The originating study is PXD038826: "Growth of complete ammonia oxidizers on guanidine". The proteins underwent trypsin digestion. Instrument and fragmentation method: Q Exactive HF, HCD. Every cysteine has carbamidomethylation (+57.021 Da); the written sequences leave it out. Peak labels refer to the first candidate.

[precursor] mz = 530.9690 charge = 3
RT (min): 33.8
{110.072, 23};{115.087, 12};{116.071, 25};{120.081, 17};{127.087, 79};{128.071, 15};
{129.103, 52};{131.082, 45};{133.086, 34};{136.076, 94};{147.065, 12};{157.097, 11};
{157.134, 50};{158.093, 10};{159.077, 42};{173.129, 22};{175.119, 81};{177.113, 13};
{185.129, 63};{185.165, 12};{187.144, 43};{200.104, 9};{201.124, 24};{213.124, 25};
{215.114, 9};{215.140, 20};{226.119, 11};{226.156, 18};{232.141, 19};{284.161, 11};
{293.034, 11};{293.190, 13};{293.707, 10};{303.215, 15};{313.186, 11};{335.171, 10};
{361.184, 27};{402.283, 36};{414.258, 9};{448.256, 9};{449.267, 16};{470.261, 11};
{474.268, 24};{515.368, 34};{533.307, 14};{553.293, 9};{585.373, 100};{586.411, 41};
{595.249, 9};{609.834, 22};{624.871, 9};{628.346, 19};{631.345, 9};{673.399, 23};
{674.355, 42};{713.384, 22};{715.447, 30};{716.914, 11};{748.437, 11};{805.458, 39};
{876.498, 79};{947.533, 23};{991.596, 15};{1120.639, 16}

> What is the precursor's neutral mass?
M = (m/z − 1.00728) × 3 = 1589.885 Da.

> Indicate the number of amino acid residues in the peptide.
Peptide length = 14 residues.

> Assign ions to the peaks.
136.076,imm. Y
175.119,y1
131.082,a2
159.077,b2
402.283,y3
515.368,y4
715.447,y6
673.399,y11++
713.384,b7
449.267,y11+++
1120.639,y9
991.596,y8
303.215,y2
716.914,y12++
293.707,y5++
158.093,y1-NH3
624.871,y10++
631.345,int PKELY

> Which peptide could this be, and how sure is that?
SASPKELYEALVKR
Match probability: 0.99
Next best: none in contention
Looks chimeric with: LAAGYPLSIR (2+), giving b2 185.129, b4 313.186, y5 585.373, y6 748.437, y7 805.458, y8 876.498, y9 947.533